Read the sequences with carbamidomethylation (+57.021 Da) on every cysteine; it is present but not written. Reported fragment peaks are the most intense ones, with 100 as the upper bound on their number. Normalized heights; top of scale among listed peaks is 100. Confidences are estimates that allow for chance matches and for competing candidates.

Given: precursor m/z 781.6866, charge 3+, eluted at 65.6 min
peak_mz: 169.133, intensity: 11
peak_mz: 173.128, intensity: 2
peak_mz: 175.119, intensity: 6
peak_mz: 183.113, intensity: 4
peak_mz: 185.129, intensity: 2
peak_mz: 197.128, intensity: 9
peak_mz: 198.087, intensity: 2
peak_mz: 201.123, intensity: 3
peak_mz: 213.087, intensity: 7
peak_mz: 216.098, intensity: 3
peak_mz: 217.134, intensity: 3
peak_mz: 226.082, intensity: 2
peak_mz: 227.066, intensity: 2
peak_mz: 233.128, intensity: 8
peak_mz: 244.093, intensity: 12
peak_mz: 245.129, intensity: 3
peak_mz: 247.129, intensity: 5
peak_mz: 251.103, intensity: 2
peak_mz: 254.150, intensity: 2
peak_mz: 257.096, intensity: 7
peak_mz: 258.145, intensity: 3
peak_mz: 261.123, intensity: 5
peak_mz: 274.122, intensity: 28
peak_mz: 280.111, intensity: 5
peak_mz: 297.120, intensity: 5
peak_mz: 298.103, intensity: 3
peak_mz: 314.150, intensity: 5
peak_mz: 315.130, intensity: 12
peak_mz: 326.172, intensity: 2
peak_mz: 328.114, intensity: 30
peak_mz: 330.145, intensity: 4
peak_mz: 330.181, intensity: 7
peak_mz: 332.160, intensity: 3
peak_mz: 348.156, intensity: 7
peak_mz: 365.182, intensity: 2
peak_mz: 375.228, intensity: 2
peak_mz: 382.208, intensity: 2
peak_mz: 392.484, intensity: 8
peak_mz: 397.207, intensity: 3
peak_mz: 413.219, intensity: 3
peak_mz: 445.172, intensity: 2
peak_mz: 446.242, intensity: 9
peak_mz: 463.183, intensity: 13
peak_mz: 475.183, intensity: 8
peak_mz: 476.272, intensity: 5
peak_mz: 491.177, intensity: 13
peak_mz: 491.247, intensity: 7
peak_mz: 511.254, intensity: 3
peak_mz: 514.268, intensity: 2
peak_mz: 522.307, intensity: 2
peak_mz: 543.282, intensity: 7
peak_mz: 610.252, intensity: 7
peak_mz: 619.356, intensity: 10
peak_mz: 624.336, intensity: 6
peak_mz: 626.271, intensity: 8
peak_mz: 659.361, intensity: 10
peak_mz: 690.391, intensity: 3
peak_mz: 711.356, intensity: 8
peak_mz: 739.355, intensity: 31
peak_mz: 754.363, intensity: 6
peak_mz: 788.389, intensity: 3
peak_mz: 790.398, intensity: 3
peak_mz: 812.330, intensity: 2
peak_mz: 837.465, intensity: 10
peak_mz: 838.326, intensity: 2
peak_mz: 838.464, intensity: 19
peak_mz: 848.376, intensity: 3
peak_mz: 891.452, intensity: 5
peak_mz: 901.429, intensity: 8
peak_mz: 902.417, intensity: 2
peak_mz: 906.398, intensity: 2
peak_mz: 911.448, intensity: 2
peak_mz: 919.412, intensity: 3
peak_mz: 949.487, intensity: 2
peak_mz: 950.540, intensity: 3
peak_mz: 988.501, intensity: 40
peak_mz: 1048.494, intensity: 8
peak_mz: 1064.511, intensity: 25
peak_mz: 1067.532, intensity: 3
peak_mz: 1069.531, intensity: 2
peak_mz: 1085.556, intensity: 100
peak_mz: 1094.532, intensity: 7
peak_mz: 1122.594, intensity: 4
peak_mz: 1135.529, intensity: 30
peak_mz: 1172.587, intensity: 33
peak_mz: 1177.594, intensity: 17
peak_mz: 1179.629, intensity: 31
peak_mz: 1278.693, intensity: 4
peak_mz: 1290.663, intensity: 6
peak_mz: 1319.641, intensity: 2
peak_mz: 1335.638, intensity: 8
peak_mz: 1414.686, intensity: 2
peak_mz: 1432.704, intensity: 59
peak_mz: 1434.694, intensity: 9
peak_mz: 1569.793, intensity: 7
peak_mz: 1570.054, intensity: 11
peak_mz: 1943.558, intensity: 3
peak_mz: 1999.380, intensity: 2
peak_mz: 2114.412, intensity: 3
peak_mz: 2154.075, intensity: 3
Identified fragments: 175.119 y1 +R; 522.307 y4 +FLS; 659.361 y5 +H; 330.181 y5 2+; 790.398 y6 +M; 891.452 y7 +T; 988.501 y8 +P; 1085.556 y9 +P; 543.282 y9 2+; 1172.587 y10 +S; 1335.638 y11 +Y; 1432.704 y12 +P; 274.122 b2 +LC; 1067.532 y9-H2O; 1414.686 y12-H2O; 328.114 internal-PDD; 330.145 internal-PTM; 348.156 internal-PYS; 475.183 internal-FPDD; 491.177 internal-PDDY
Call: LCFPDDYPYSPPTMHFLSR
Assignment confidence: 90%
Modified residues: only the fixed ones
Formula: C108H151N25O30S2
Theoretical neutral mass: 2342.0500 Da
Precursor error: -5.1 ppm
Bonds covered: 11 of 18
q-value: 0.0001
From protein: Putative ubiquitin-conjugating enzyme E2r (G4VB90)
Residues: 63-81
Taxon: Schistosoma mansoni
Probable co-eluting peptide: IASCGHIPVEIPFSVTNSDAVE [z=3] - 185.129 b2; 247.129 y2; 626.271 b6; 739.355 b7; 1064.511 b10; 1177.594 b11

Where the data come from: Source organism: Schistosoma mansoni. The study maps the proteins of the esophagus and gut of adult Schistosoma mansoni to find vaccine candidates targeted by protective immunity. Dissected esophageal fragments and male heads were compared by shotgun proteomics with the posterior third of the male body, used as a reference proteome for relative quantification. Sample details: material: esophageal fragment; time: adult, 45 days after mouse infection. Digestion: trypsin.